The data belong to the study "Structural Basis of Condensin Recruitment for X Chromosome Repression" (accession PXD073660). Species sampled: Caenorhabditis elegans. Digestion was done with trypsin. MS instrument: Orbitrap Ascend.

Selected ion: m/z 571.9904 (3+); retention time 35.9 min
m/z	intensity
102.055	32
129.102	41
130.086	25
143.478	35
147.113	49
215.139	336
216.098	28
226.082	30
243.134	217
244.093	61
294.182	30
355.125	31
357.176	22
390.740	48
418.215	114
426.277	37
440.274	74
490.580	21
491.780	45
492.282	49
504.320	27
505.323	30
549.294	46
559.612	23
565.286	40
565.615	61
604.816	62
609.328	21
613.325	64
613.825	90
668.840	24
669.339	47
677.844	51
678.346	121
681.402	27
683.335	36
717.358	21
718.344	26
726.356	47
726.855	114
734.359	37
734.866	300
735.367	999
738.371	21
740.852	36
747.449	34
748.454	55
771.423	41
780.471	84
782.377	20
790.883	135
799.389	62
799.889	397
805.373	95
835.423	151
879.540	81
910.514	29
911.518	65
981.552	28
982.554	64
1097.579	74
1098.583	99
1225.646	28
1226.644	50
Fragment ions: imm(E) = 102.055, y1-H2O = 129.102, y1-NH3 = 130.086, y1 = 147.113, b7++ = 390.740, y7++ = 418.215, b8++ = 440.274, y5 = 609.328, b6 = 681.402, y6 = 738.371, y7-CH4SO = 771.423, b7 = 780.471, y7 = 835.423, b8 = 879.540
Proposed peptide: KIRPADVVPETIM[Oxidation]TK
Reliability: 0.90
Molecular formula: C75H132N20O23S | Calculated monoisotopic mass: 1712.9495 Da | Share of listed intensity explained: 15% | Backbone bonds with an ion: 6 of 14 | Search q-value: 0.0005 | From protein: Condensin complex subunit dpy-26 (dpy-26, G5EGE9) | Location: 39-53 | Residues the ladder does not order: K1-D6, T11-T14
Probably mixed in: LENEQDAYSRPLFK [z=3] - b2 = 243.134, y2 = 294.182, b3 = 357.176, y4 = 504.320, y6 = 747.449, y7 = 910.514, y8 = 981.552